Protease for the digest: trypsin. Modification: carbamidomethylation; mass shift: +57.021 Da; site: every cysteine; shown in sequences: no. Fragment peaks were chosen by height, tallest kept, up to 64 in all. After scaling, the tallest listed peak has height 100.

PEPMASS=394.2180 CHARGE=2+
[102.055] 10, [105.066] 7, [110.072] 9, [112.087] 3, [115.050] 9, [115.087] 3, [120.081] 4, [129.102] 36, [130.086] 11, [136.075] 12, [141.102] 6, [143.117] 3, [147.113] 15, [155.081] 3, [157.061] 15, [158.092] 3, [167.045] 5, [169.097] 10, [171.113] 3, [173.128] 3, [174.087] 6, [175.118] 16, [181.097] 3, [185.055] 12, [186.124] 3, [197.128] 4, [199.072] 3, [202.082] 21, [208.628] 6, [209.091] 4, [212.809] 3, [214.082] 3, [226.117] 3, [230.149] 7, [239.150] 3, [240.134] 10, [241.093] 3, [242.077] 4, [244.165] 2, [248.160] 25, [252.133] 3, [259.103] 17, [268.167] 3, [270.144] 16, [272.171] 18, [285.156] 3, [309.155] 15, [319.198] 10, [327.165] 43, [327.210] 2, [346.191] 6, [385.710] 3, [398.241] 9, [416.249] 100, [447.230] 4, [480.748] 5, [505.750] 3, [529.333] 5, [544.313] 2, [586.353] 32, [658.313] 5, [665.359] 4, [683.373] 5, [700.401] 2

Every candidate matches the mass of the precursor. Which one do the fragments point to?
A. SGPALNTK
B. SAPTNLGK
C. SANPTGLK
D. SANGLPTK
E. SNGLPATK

Selected: E, SNGLPATK. Matched fragment ions of the b and y series: 3 for A, 2 for B, 2 for C, 3 for D and 10 for E.

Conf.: 99%
Ion assignments:
y4 416.25
y1-H2O 129.10
y6 586.35
y2 248.16
b2 202.08
b3 259.10
PAT internal 270.14
y1 147.11
b2-NH3 185.06
y1-NH3 130.09
y3 319.20
PA internal 169.10
y4-H2O 398.24
y2-H2O 230.15
PA-CO internal 141.10
y4++ 208.63
a2 174.09
y7-NH3 683.37
y5 529.33
b3-NH3 242.08
GLP internal 268.17
GL-CO internal 143.12
b3-H2O 241.09
PAT-H2O internal 252.13
NGL internal 285.16
GL internal 171.11
y7 700.40